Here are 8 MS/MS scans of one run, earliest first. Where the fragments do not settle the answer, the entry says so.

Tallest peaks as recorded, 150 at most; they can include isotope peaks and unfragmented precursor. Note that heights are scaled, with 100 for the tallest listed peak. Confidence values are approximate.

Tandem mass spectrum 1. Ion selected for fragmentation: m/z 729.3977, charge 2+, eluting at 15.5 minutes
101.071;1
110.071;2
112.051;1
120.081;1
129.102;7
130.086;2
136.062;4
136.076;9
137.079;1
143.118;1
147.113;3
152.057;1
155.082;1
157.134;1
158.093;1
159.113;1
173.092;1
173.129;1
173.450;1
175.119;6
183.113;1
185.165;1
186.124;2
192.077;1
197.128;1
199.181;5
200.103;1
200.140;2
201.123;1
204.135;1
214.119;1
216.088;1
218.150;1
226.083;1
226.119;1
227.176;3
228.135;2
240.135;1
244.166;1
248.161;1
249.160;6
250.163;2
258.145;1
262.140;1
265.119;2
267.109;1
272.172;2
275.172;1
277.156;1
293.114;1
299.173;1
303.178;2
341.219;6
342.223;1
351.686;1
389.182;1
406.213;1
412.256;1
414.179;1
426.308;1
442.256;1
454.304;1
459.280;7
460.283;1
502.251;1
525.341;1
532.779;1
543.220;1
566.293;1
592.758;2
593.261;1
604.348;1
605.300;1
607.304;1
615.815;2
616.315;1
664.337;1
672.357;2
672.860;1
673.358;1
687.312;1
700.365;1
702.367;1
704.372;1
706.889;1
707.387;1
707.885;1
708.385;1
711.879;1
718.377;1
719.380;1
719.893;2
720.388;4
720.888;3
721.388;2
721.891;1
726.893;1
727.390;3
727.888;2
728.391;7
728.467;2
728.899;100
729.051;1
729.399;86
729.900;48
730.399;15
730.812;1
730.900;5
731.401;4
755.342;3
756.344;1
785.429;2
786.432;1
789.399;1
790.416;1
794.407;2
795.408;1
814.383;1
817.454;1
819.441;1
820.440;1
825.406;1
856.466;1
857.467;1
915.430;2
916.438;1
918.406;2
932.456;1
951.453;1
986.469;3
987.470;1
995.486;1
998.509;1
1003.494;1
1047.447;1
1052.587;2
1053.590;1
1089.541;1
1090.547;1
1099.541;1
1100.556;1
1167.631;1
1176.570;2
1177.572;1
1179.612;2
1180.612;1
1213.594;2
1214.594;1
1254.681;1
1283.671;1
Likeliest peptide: IINLATEQDRQR isolated at M+1 (99%)
Chemical formula: C60H105N21O21
Intensity explained: 68%
Peak labels:
mz,ion
175.119,y1
303.178,y2
459.280,y3
702.367,y5
932.456,y7
1003.494,y8
502.251,y8++
615.815,y10++
672.357,y11++
227.176,b2
341.219,b3
454.304,b4
525.341,b5
998.509,b9
158.093,y1-NH3
442.256,y3-NH3
814.383,y6-NH3
915.430,y7-NH3
986.469,y8-NH3
1213.594,y10-NH3
607.304,y10-NH3++
199.181,a2
426.308,a4
719.893,prec-H2O++
720.388,prec-NH3++
728.899,prec++
299.173,internal NLA
412.256,internal INLA
101.071,Q immonium
342.223,b3 M+1
460.283,y3 M+1
616.315,y10++ M+1
672.860,y11++ M+1
673.358,y11++ M+2
720.888,prec-NH3++ M+1
721.388,prec-NH3++ M+2
721.891,prec-NH3++ M+3
729.399,prec++ M+1
729.900,prec++ M+2
730.399,prec++ M+3
916.438,y7-NH3 M+1
987.470,y8-NH3 M+1
1214.594,y10-NH3 M+1

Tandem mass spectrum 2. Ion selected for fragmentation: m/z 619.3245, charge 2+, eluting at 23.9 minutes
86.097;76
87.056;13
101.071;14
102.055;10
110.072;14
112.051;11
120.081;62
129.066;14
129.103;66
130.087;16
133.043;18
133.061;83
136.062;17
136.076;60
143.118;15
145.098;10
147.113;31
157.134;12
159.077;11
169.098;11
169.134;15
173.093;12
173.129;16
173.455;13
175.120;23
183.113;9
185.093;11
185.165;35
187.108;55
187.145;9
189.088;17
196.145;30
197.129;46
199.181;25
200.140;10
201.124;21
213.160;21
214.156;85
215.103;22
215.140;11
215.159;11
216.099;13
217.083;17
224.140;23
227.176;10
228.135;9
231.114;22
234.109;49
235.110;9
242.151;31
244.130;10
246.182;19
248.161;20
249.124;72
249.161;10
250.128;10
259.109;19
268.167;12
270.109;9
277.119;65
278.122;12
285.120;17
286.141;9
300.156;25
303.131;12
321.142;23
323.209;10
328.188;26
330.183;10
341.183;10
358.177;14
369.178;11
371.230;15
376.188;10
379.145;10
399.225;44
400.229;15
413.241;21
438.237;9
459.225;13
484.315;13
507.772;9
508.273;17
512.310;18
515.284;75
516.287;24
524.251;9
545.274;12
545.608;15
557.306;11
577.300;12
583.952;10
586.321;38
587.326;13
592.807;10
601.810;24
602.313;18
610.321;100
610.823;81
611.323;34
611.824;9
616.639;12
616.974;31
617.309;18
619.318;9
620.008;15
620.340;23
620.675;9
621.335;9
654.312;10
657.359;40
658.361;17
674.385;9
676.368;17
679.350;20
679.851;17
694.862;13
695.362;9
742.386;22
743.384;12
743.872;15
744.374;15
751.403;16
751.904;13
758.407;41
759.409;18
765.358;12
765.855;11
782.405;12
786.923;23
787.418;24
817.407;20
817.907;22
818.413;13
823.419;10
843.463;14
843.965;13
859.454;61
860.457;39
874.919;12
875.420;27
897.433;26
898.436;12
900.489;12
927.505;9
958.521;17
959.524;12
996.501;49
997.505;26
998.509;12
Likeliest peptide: EFVTTAAPGDVK isolated at M+3 (99%)
Chemical formula: C55H87N13O19
Intensity explained: 27%
Peak labels:
mz,ion
147.113,y1
246.182,y2
515.284,y5
586.321,y6
657.359,y7
758.407,y8
859.454,y9
958.521,y10
277.119,b2
376.188,b3
817.407,b8
129.103,y1-H2O
130.087,y1-NH3
259.109,b2-H2O
358.177,b3-H2O
459.225,b4-H2O
102.055,a1
249.124,a2
244.130,internal TAA
270.109,internal PGD
341.183,internal TAAP
369.178,internal PGDV
120.081,F immonium
250.128,a2 M+1
278.122,b2 M+1
516.287,y5 M+1
587.326,y6 M+1
658.361,y7 M+1
759.409,y8 M+1
818.413,b8 M+1
860.457,y9 M+1
959.524,y10 M+1

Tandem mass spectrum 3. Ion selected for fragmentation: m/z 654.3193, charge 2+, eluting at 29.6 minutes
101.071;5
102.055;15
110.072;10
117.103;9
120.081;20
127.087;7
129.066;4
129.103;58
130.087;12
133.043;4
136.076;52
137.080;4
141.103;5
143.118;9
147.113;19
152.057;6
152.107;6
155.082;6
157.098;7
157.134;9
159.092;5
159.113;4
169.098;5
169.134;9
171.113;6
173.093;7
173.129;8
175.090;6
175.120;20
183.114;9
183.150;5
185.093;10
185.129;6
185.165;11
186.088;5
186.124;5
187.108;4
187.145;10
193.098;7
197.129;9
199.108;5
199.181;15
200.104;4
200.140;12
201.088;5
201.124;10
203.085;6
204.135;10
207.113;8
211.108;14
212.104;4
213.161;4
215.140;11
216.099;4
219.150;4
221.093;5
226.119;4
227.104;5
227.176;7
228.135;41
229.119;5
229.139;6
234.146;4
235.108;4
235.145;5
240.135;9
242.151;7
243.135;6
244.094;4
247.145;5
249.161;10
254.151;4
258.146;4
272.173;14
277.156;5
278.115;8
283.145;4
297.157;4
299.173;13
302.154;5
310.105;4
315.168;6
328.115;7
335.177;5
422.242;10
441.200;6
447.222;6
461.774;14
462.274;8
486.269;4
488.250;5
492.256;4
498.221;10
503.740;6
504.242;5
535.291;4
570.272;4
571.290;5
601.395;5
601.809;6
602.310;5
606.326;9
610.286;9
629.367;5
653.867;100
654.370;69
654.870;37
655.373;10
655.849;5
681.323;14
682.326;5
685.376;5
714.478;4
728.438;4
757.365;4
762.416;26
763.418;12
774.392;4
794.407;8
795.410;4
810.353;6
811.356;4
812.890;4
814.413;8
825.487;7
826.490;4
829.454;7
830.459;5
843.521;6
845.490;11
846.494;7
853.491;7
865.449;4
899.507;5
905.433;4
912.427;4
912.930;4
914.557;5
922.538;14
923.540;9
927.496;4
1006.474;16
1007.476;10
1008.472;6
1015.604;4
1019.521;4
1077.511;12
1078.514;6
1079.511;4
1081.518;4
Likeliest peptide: VQAPVC(cam)DSLMGK isolated at M+3 (90%)
Chemical formula: C54H93N15O18S2
Intensity explained: 21%
Peak labels:
mz,ion
147.113,y1
204.135,y2
335.177,y3
535.291,y5
810.353,y7
1006.474,y9
503.740,y9++
1077.511,y10
228.135,b2
299.173,b3
129.103,y1-H2O
130.087,y1-NH3
186.124,y2-H2O
187.108,y2-NH3
211.108,b2-NH3
200.140,a2
101.071,Q immonium
133.043,C(cam) immonium
229.139,b2 M+1
504.242,y9++ M+1
811.356,y7 M+1
1007.476,y9 M+1
1008.472,y9 M+2
1078.514,y10 M+1
1079.511,y10 M+2

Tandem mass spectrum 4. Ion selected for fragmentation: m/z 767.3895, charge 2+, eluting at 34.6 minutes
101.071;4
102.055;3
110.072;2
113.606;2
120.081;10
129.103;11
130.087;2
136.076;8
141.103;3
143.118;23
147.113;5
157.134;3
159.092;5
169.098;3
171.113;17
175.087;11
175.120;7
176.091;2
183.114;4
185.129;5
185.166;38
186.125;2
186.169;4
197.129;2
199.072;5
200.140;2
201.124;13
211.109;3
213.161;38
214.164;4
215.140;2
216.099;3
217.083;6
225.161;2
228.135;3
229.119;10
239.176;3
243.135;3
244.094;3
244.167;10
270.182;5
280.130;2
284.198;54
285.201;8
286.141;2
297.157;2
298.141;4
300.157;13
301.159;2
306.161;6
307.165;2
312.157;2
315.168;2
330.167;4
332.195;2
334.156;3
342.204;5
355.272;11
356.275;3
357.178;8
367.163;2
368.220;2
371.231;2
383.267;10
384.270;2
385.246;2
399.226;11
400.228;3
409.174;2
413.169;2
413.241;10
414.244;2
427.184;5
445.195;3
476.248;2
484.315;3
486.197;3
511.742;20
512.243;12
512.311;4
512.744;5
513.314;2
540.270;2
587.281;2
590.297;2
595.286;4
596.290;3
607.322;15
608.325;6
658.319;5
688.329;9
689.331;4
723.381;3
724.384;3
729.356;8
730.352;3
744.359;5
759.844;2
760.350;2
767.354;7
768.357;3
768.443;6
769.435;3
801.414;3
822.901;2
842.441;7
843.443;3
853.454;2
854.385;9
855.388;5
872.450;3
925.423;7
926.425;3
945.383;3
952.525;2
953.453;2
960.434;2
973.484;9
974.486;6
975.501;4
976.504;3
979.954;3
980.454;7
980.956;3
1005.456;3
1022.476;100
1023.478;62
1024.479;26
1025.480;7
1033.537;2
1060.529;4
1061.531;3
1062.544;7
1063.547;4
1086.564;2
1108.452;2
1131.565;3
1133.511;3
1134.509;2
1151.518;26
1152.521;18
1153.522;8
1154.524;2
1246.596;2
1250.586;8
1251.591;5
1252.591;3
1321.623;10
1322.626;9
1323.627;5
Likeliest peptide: EVSEIMLAANNDPK isolated at M+3 (90%)
Chemical formula: C64H107N17O24S
Intensity explained: 11%
Peak labels:
mz,ion
147.113,y1
244.167,y2
587.281,y5
658.319,y6
729.356,y7
842.441,y8
973.484,y9
1086.564,y10
229.119,b2
445.195,b4
129.103,y1-H2O
130.087,y1-NH3
211.109,b2-H2O
298.141,b3-H2O
427.184,b4-H2O
540.270,b5-H2O
102.055,a1
201.124,a2
843.443,y8 M+1
974.486,y9 M+1

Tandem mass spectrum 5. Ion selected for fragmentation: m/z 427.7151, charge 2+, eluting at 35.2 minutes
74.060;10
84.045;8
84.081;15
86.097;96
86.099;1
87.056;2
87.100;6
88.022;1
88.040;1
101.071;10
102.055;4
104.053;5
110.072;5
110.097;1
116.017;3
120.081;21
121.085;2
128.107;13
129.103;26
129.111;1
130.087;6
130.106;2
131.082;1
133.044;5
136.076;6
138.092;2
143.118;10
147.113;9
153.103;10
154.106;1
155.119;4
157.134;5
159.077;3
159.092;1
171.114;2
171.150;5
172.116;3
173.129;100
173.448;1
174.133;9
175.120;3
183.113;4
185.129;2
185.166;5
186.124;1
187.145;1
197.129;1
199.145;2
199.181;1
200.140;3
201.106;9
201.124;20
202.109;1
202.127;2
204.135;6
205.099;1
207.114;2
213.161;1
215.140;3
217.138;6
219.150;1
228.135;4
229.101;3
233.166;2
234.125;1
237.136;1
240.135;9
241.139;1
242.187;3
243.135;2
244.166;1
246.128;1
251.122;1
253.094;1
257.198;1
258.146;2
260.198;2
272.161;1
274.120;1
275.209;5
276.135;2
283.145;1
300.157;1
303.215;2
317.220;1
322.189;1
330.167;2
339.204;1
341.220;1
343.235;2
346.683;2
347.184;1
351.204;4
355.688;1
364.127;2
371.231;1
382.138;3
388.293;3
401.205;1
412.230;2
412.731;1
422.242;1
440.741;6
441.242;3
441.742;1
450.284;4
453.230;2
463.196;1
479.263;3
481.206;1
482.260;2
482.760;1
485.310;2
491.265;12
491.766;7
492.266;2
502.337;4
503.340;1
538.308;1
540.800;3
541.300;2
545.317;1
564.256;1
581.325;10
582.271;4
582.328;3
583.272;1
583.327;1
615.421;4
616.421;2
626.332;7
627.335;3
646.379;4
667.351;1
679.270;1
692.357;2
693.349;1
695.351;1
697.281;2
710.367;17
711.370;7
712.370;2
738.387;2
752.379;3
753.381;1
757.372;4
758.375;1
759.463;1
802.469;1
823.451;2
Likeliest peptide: PMFGAFGK (90%)
Chemical formula: C41H59N9O9S
Mass error: +0.0 ppm
Intensity explained: 19%
Peak labels:
mz,ion
147.113,y1
204.135,y2
351.204,y3
422.242,y4
479.263,y5
240.135,y5++
626.332,y6
757.372,y7
229.101,b2
129.103,y1-H2O
130.087,y1-NH3
186.124,y2-H2O
201.106,a2
84.081,K-NH3 immonium
104.053,M immonium
120.081,F immonium
121.085,F immonium M+1
130.106,y1-H2O M+1
202.109,a2 M+1
627.335,y6 M+1
758.375,y7 M+1

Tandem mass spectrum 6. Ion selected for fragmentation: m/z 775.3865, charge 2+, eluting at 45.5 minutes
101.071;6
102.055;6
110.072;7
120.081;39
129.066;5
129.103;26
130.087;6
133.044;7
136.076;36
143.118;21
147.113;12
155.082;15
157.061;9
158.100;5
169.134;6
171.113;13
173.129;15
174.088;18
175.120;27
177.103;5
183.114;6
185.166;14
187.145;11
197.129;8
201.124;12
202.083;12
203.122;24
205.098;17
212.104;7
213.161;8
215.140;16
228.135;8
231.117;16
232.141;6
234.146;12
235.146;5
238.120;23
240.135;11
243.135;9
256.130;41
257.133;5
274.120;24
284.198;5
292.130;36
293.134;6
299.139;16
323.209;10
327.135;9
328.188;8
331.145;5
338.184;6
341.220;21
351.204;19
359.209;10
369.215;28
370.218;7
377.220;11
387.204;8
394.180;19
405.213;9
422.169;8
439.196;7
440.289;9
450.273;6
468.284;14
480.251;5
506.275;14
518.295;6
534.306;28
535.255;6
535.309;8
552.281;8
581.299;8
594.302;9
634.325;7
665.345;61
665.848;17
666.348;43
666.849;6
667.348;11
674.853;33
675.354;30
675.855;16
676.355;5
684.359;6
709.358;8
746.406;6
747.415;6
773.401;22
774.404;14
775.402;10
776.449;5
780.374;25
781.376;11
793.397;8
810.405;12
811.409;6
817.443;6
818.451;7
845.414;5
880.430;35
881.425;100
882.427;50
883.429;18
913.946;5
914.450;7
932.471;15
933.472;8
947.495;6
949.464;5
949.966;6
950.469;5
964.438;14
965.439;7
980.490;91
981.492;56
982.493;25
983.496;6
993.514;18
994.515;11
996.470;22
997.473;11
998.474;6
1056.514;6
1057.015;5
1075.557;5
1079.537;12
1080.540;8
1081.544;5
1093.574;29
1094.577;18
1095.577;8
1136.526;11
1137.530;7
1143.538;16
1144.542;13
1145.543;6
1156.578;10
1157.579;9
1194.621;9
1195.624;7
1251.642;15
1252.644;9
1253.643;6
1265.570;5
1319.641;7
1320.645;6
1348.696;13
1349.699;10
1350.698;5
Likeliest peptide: no peptide assigned

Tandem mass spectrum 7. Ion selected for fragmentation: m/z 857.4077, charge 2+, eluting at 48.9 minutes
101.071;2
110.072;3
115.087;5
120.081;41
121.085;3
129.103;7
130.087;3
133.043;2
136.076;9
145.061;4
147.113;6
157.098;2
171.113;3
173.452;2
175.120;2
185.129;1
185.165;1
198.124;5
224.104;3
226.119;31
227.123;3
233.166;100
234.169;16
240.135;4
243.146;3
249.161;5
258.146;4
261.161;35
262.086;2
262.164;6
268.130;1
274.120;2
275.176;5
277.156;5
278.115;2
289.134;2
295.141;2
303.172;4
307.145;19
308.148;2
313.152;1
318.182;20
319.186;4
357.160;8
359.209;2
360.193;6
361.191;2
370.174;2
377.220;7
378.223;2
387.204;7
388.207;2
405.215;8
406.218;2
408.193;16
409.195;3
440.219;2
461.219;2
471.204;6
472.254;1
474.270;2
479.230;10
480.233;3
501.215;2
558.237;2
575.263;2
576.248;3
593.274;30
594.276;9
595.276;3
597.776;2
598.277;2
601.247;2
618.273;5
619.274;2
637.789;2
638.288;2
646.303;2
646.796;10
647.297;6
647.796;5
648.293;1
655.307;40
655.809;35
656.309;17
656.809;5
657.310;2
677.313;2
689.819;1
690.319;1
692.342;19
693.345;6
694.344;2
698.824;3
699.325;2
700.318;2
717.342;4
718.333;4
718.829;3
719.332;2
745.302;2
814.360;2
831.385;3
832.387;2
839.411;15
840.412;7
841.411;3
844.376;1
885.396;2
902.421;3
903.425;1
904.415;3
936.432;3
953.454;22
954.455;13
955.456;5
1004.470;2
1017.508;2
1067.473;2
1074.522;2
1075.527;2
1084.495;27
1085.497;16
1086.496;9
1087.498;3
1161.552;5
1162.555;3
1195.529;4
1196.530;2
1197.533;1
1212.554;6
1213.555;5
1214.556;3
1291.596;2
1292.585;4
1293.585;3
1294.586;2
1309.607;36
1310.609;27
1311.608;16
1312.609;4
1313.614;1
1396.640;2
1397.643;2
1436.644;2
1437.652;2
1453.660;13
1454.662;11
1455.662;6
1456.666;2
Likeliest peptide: FIGSPQMNFVNATC(cam)K (99%)
Chemical formula: C75H116N20O22S2
Mass error: -0.4 ppm
Intensity explained: 89%
Peptide ends: one end was not made by the enzyme
Peak labels:
mz,ion
147.113,y1
307.145,y2
408.193,y3
479.230,y4
593.274,y5
692.342,y6
839.411,y7
953.454,y8
1084.495,y9
1212.554,y10
1309.607,y11
655.307,y11++
1396.640,y12
698.824,y12++
1453.660,y13
261.161,b2
318.182,b3
405.215,b4
129.103,y1-H2O
130.087,y1-NH3
289.134,y2-H2O
461.219,y4-H2O
575.263,y5-H2O
576.248,y5-NH3
936.432,y8-NH3
1067.473,y9-NH3
1195.529,y10-NH3
597.776,y10-H2O++
1291.596,y11-H2O
1292.585,y11-NH3
646.303,y11-H2O++
646.796,y11-NH3++
689.819,y12-H2O++
1436.644,y13-NH3
718.333,y13-H2O++
387.204,b4-H2O
1004.470,b9-H2O
233.166,a2
377.220,a4
145.061,internal GS
171.113,internal IG
198.124,internal PQ-CO
226.119,internal PQ
240.135,internal IGS-H2O
258.146,internal IGS
262.086,internal TC(cam)
295.141,internal SPQ-H2O
313.152,internal SPQ
357.160,internal PQM
361.191,internal NFV
370.174,internal GSPQ
471.204,internal PQMN
618.273,internal PQMNF
717.342,internal PQMNFV
101.071,Q immonium
120.081,F immonium
133.043,C(cam) immonium
121.085,F immonium M+1
227.123,internal PQ M+1
234.169,a2 M+1
262.164,b2 M+1
308.148,y2 M+1
319.186,b3 M+1
378.223,a4 M+1
388.207,b4-H2O M+1
406.218,b4 M+1
409.195,y3 M+1
480.233,y4 M+1
594.276,y5 M+1
595.276,y5 M+2
598.277,y10-H2O++ M+1
619.274,internal PQMNF M+1
647.297,y11-NH3++ M+1
647.796,y11-NH3++ M+2
648.293,y11-NH3++ M+3
655.809,y11++ M+1
656.309,y11++ M+2
656.809,y11++ M+3
690.319,y12-H2O++ M+1
693.345,y6 M+1
694.344,y6 M+2
699.325,y12++ M+1
718.829,y13-H2O++ M+1
719.332,y13-H2O++ M+2
840.412,y7 M+1
841.411,y7 M+2
954.455,y8 M+1
955.456,y8 M+2
1085.497,y9 M+1
1086.496,y9 M+2
1087.498,y9 M+3
1196.530,y10-NH3 M+1
1197.533,y10-NH3 M+2
1213.555,y10 M+1
1214.556,y10 M+2
1293.585,y11-NH3 M+1
1294.586,y11-NH3 M+2
1310.609,y11 M+1
1311.608,y11 M+2
1312.609,y11 M+3
1397.643,y12 M+1
1437.652,y13-NH3 M+1
1454.662,y13 M+1
1455.662,y13 M+2
1456.666,y13 M+3

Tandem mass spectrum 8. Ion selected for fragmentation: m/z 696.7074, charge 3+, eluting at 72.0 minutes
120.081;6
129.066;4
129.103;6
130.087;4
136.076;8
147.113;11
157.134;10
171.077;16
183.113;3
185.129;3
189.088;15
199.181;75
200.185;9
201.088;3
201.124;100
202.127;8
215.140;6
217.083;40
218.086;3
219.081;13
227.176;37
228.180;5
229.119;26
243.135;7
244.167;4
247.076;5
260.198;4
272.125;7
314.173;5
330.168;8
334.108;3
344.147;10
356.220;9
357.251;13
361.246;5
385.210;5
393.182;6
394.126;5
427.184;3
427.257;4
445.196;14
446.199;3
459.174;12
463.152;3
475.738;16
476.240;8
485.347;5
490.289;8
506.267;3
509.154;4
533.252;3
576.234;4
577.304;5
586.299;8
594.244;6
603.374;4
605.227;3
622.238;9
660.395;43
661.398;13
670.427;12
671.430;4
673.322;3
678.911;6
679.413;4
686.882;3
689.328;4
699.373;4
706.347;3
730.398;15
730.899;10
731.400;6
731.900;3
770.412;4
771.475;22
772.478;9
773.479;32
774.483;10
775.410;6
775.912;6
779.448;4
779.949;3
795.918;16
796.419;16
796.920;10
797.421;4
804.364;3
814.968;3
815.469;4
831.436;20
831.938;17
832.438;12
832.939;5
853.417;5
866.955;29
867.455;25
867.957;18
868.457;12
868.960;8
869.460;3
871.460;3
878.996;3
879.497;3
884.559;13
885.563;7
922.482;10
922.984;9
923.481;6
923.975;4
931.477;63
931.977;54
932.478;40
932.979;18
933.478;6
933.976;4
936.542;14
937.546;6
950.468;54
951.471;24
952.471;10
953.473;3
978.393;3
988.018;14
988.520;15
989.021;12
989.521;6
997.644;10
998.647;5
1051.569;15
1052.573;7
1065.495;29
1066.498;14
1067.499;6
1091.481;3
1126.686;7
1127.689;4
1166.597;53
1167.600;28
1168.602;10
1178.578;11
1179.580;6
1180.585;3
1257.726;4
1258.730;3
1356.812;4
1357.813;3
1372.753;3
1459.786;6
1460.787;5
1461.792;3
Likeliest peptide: no confident match

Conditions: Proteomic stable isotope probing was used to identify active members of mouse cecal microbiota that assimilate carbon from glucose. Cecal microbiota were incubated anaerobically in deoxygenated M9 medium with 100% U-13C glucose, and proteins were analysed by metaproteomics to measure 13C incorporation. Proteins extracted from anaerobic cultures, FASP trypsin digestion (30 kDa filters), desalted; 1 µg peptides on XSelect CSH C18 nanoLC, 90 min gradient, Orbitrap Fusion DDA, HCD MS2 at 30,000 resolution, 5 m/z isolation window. Sample conditions: organism: mouse cecal microbiota; treatment: 100% U-13C glucose labelling; medium: deoxygenated M9 medium with 0.3 g/L sodium thioglycolate; setting: anaerobic incubation. The peptides result from digestion with trypsin. Spectra were recorded on Orbitrap Fusion Lumos using HCD fragmentation.